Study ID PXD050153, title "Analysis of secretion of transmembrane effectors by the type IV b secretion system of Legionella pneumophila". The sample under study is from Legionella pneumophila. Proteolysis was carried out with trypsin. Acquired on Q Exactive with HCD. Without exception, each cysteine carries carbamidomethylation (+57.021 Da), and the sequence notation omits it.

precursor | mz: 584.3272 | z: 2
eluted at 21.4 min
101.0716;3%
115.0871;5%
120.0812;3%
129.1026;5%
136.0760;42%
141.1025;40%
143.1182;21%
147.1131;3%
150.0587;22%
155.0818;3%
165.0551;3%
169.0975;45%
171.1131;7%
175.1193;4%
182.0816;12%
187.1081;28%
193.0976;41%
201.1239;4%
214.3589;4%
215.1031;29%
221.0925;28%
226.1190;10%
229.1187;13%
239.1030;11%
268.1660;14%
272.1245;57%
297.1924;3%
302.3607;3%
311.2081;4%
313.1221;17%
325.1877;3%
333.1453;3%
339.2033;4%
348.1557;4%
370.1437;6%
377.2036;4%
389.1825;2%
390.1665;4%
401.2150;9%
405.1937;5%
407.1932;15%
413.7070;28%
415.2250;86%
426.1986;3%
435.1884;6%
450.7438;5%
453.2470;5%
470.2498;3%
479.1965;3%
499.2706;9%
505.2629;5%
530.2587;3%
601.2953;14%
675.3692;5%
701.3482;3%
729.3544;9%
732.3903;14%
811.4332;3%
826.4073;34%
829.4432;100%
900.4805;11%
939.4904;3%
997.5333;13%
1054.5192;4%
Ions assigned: 147.1131 -> y1 +K, 377.2036 -> y3 +SE(+14.02), 505.2629 -> y4 +Q, 675.3692 -> y6 +GI, 732.3903 -> y7 +G, 829.4432 -> y8 +P, 415.2250 -> y8^2, 900.4805 -> y9 +A, 450.7438 -> y9^2, 997.5333 -> y10 +P, 499.2706 -> y10^2, 171.1131 -> b2 +GL, 268.1660 -> b3 +P, 339.2033 -> b4 +A, 129.1026 -> y1-18, 811.4332 -> y8-18, 143.1182 -> a2, 311.2081 -> a4, 226.1190 -> int APG, 325.1877 -> int PGGI, 453.2470 -> int PGGIQ, 101.0716 -> immonium Q
Assignment: GLPAPGGIQSE(+14.02)K
Match confidence: probable, 90%
Competing matches: none
PTMs: methylation on E11
Monoisotopic mass: 1166.6295 Da
Mass error: +8.8 ppm
Share of listed intensity explained: 37%
Bond coverage: 8 of 11
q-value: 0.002
Observed mass: 1166.640 Da
Order not fixed by the main ion series: G1-L2, G7-I8, S10-E11